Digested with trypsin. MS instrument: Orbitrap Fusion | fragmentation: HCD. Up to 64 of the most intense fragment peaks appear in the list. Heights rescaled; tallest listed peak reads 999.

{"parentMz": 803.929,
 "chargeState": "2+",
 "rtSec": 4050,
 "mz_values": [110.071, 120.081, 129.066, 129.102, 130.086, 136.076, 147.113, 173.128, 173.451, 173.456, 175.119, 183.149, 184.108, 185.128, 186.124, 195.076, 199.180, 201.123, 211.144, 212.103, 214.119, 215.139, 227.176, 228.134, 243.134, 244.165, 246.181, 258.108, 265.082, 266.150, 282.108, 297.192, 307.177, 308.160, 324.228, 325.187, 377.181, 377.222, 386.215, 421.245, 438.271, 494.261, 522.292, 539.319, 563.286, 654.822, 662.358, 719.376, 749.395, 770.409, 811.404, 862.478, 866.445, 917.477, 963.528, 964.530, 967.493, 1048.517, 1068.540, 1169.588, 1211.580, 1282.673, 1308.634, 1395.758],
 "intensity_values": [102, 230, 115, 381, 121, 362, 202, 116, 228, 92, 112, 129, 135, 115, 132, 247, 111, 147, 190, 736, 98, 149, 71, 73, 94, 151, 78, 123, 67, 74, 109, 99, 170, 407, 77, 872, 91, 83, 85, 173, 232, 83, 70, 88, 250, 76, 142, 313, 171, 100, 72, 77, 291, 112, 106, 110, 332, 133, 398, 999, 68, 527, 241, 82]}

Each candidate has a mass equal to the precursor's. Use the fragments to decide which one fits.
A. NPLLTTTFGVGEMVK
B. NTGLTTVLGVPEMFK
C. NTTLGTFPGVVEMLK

Select A (NPLLTTTFGVGEMVK).

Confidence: 99%
Assignments: imm F (120.081); y1-H2O (129.102); y1-NH3 (130.086); y1 (147.113); int PL-CO (183.149); a2 (184.108); b2-NH3 (195.076); int LL-CO (199.180); int PL (211.144); b2 (212.103); int GVG (214.119); int LT (215.139); int LL (227.176); y2 (246.181); a3 (297.192); b3-H2O (307.177); b3-NH3 (308.160); int PLL (324.228); b3 (325.187); y3 (377.222); b4-NH3 (421.245); b4 (438.271); b5-NH3 (522.292); b5 (539.319); y5 (563.286); y6 (662.358); y7 (719.376); y8 (866.445); y9 (967.493); y10 (1068.540); y11 (1169.588); y12 (1282.673); y13 (1395.758)
Further peaks fit a co-eluting peptide: NPSPYMFYLSYPK, charge 2, m/z 803.89; its peaks: y2 (244.165); y4 (494.261); y6 (770.409); y7 (917.477); y8 (1048.517); y9 (1211.580); y10 (1308.634)